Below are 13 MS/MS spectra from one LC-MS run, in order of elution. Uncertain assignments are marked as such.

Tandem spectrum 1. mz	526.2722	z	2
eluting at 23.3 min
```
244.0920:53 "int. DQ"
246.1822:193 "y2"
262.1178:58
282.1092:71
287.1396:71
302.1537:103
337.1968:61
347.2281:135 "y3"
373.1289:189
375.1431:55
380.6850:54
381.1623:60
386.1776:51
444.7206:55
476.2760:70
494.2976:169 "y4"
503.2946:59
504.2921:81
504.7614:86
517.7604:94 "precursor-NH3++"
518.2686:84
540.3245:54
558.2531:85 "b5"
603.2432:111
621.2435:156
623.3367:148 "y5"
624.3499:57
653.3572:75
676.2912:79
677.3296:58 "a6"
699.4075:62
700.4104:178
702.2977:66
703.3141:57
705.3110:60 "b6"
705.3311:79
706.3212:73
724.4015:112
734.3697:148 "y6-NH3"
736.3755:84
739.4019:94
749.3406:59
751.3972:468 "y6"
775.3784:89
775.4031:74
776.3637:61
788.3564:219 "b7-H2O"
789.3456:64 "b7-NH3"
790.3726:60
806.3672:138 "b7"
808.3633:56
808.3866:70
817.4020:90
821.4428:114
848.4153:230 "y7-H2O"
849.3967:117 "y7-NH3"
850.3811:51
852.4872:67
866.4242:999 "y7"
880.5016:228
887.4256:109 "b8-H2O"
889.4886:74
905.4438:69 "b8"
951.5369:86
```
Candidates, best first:
1. GKDQEFTVK, probability 0.99
Share of listed intensity explained: 49% | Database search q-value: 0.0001 | Protein's organism: Homo sapiens | Precursor neutral mass: 1050.530 Da

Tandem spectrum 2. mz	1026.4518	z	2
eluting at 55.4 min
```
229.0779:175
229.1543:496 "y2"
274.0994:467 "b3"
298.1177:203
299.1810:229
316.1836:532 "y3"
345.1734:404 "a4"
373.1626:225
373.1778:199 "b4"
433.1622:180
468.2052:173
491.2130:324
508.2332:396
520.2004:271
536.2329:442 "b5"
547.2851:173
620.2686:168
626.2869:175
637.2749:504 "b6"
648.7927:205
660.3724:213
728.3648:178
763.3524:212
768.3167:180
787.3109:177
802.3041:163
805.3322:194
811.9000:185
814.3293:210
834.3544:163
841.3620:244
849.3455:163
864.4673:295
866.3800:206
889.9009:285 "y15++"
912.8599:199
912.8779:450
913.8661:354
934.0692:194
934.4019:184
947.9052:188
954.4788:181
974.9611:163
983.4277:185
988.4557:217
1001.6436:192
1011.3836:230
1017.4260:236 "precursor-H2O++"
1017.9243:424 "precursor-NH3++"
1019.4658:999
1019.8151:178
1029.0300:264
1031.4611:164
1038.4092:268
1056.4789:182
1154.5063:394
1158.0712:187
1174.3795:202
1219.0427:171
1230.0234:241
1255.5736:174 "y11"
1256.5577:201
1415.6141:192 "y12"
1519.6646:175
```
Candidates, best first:
1. SGEVYTC(+57.02)QVEHPSMMSPL, probability 0.55
2. none of these, probability 0.45
Precursor neutral mass: 2050.889 Da

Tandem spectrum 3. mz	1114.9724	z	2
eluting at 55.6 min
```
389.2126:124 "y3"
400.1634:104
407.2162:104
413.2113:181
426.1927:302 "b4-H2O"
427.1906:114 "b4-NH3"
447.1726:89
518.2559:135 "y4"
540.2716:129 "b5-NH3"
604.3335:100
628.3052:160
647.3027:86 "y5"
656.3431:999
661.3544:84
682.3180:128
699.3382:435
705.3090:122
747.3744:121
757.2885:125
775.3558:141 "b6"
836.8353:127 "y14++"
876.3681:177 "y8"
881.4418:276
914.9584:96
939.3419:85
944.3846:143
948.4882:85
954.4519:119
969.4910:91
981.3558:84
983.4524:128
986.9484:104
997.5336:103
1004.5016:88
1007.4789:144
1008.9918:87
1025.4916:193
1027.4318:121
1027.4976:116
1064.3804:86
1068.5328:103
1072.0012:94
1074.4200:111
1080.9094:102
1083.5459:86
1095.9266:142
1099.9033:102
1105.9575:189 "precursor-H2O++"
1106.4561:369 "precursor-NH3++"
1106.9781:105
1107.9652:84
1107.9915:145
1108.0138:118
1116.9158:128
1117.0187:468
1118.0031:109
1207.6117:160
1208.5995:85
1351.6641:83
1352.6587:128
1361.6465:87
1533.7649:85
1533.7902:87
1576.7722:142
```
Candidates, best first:
1. DNLTLW(+31.99)TSDM(+15.99)QGDGEEQNK, probability 0.40
2. none of these, probability 0.60
Precursor neutral mass: 2227.930 Da

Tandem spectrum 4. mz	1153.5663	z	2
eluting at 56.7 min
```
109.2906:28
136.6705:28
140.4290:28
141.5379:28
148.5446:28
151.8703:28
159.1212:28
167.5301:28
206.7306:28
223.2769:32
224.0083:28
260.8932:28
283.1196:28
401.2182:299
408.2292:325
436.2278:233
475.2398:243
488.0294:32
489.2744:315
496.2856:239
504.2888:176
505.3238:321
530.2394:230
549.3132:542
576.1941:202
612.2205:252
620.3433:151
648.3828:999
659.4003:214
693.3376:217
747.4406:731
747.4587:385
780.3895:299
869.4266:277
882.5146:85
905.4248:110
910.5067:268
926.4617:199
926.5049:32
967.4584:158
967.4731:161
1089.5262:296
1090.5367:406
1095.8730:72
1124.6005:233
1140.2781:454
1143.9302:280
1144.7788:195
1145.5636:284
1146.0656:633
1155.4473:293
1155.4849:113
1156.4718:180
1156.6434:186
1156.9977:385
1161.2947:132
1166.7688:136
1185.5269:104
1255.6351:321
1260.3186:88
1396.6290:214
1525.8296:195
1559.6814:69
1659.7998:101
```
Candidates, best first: not identified
Precursor neutral mass: 2305.118 Da

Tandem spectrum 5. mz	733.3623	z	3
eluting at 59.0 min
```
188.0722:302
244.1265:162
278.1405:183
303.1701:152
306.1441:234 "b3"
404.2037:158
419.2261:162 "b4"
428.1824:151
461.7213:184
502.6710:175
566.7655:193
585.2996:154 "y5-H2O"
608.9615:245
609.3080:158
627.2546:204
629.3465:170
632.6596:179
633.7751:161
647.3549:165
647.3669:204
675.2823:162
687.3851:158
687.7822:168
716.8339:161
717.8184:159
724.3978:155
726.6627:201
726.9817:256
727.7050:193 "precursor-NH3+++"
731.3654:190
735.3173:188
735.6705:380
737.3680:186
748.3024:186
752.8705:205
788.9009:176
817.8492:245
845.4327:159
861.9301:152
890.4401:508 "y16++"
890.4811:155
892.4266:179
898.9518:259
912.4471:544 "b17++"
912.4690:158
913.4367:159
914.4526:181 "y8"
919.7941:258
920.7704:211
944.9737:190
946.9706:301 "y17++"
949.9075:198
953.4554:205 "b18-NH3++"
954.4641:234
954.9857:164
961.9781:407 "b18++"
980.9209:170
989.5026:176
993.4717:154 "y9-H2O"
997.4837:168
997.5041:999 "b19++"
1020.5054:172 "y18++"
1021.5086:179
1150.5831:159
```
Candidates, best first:
1. TGFINLDKPSNPSSHEVVAW, probability 0.90
Share of listed intensity explained: 30% | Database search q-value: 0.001 | Protein's organism: Homo sapiens | Precursor neutral mass: 2197.065 Da

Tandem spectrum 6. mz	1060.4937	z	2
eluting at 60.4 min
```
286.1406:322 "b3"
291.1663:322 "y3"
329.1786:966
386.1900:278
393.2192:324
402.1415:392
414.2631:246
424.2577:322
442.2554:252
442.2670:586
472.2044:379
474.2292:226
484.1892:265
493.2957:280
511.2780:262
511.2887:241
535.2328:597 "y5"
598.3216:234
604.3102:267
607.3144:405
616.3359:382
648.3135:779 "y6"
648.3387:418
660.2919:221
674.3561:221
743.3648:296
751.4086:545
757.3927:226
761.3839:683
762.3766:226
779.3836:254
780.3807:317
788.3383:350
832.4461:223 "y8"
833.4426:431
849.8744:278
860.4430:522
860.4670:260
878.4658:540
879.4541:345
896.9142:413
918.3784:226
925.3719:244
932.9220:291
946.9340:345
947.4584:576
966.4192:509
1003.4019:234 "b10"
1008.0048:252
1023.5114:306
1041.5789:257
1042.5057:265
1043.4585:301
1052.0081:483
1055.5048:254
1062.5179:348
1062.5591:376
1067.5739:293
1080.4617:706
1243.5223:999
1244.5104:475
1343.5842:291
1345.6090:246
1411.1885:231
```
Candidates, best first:
1. DLGLSESGEDVN(+0.98)AAILDESGK, probability 0.35
2. DLGLSESGEDVNAAILDESGK with an M+1 precursor, probability 0.25
3. none of these, probability 0.40
Precursor neutral mass: 2118.973 Da

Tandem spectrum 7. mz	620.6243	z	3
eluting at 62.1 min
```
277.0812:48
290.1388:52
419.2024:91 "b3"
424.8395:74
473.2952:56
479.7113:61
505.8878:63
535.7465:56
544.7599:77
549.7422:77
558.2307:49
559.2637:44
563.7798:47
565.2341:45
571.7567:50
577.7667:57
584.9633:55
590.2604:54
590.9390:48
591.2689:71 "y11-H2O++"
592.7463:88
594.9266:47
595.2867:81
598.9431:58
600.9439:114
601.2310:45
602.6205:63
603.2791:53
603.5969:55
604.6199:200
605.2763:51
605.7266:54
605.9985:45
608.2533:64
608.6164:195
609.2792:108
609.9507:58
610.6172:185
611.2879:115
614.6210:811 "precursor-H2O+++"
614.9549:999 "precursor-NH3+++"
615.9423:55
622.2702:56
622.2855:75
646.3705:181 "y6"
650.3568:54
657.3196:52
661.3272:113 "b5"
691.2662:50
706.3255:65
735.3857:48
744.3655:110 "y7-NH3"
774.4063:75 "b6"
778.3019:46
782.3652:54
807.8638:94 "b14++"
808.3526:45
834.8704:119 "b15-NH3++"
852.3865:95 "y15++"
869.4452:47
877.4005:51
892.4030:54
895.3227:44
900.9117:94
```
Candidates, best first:
1. RFDEILEASDGIMVAR plus a calcium ion in place of two protons (+37.947 Da), site not determined, probability 0.30
2. none of these, probability 0.70
Precursor neutral mass: 1858.851 Da

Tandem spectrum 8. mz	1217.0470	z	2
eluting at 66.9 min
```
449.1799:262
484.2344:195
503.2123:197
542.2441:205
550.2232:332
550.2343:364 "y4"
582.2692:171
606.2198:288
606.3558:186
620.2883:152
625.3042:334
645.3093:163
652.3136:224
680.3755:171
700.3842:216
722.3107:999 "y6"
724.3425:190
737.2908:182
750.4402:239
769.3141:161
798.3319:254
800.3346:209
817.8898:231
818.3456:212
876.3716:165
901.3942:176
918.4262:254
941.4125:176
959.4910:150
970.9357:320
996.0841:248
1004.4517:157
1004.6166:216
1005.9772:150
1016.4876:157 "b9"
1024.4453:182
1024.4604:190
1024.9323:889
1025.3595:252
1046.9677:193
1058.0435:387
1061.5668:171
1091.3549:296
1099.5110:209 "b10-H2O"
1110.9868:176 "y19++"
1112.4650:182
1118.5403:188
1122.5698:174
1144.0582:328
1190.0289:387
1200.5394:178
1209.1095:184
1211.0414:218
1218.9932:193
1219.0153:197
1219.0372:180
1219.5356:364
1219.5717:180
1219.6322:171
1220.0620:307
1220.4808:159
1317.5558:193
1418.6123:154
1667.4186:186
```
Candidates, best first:
1. LVSSPC(+57.02)C(+57.02)IVTSTYGWTAN(+0.98)MER, probability 0.30
2. none of these, probability 0.70
Precursor neutral mass: 2432.079 Da

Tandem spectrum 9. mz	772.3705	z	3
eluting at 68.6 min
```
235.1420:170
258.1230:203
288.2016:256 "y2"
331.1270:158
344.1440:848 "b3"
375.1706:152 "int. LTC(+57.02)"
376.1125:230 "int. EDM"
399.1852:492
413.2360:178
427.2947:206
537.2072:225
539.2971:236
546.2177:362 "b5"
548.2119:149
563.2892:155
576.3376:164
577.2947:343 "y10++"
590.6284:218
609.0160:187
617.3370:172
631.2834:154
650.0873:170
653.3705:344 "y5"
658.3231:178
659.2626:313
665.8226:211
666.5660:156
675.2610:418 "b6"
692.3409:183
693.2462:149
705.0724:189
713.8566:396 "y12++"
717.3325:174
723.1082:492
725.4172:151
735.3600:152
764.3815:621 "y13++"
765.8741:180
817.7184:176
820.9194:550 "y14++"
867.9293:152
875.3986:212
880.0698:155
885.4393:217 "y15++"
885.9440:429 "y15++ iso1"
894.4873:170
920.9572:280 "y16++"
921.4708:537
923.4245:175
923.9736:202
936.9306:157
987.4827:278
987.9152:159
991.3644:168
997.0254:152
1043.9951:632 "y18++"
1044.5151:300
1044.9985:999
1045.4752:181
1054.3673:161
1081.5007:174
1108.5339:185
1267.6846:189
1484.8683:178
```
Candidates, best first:
1. VEDMAELTC(+57.02)LNEASVLHN(+0.98)LR, probability 0.80
2. VEDMAELTC(+57.02)LN(+0.98)EASVLHNLR, probability 0.10
Protein's organism: Homo sapiens | Precursor neutral mass: 2314.090 Da

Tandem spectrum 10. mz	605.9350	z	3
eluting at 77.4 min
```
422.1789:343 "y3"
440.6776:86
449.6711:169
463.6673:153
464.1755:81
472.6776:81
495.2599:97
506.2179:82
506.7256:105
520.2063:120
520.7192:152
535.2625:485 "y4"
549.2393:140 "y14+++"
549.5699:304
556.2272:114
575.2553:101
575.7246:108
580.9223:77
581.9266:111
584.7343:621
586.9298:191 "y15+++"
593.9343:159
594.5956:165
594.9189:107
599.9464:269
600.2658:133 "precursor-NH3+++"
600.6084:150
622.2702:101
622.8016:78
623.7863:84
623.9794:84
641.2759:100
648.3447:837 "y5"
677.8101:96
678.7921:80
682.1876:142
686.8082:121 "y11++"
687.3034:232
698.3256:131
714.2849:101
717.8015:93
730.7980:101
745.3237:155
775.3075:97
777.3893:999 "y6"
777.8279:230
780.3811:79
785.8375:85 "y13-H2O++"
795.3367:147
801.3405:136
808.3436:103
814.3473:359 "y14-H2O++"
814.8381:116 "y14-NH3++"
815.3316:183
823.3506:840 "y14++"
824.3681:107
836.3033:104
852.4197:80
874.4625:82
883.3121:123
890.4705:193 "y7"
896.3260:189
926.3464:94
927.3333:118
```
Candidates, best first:
1. GLGTDEDSLIEIIC(+57.02)SR, carrying a calcium ion in place of two protons (+37.947 Da) at an undetermined site, probability 0.40
2. none of these, probability 0.60
Precursor neutral mass: 1814.783 Da

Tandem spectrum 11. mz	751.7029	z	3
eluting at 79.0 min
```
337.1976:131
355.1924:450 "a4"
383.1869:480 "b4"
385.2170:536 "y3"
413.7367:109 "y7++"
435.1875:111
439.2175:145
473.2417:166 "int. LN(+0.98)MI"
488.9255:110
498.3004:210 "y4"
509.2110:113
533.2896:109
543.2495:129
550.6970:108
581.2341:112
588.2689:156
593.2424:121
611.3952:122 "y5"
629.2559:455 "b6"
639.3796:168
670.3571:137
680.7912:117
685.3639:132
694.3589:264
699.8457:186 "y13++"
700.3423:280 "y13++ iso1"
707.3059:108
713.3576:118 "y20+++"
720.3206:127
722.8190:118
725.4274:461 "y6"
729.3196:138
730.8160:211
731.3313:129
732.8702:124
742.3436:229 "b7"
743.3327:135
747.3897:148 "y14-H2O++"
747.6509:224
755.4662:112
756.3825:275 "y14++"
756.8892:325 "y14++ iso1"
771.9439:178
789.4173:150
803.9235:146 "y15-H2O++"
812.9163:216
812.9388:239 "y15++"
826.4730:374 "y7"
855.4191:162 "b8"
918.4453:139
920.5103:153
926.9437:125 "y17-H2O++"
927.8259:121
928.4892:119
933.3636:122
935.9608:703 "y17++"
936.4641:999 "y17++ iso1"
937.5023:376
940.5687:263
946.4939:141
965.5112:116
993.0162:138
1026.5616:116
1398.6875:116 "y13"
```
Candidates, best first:
1. DGPLN(+0.98)MILDDGGDLTNLIHTK, probability 0.85
2. none of these, probability 0.15
Share of listed intensity explained: 56% | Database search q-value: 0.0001 | Protein's organism: Homo sapiens | Precursor neutral mass: 2252.087 Da

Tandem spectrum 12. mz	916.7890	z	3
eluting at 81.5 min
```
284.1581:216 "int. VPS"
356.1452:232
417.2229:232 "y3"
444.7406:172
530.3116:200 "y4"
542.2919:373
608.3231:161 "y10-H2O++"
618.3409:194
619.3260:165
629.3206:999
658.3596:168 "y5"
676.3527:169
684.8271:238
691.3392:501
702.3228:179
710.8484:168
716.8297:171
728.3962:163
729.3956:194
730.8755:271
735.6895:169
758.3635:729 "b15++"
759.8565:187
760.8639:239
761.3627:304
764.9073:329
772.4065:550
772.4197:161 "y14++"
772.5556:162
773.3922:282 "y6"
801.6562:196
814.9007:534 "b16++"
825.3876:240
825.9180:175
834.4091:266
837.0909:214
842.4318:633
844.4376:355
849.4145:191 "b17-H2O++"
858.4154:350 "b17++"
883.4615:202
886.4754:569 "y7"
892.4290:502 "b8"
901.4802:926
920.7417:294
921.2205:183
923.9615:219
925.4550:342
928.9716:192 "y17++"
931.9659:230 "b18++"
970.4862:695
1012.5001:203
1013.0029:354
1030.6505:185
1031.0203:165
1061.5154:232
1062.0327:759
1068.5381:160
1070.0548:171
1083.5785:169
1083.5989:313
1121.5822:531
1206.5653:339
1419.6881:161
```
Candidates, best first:
1. LSWPDHGVPSEPGGVLSFLDQINQR, probability 0.90
Share of listed intensity explained: 24% | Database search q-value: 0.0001 | Protein's organism: Homo sapiens | Precursor neutral mass: 2747.345 Da

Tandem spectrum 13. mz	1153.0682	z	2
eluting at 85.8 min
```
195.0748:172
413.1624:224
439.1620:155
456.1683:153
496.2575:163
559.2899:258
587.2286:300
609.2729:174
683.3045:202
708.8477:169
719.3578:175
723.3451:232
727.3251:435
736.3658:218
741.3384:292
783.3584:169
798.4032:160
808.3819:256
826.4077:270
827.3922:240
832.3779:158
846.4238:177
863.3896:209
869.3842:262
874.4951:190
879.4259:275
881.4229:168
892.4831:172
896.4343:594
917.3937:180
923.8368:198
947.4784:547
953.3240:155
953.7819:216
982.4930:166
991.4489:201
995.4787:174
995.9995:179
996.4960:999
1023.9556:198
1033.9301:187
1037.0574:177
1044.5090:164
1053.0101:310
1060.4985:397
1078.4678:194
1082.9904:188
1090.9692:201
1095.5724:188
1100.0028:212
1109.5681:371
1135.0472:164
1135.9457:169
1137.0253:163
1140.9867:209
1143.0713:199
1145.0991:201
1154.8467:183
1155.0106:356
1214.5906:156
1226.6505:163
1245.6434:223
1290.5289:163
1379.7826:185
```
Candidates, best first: unidentified
Precursor neutral mass: 2304.122 Da

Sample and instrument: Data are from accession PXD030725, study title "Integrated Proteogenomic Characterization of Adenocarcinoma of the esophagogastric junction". Biological source: Homo sapiens. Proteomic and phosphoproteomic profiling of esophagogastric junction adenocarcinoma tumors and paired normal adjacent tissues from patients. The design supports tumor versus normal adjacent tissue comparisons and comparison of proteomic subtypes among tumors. Sample details: material: esophagogastric junction tissue. Proteolytic enzyme: trypsin. Mass spectrometer used: autoflex.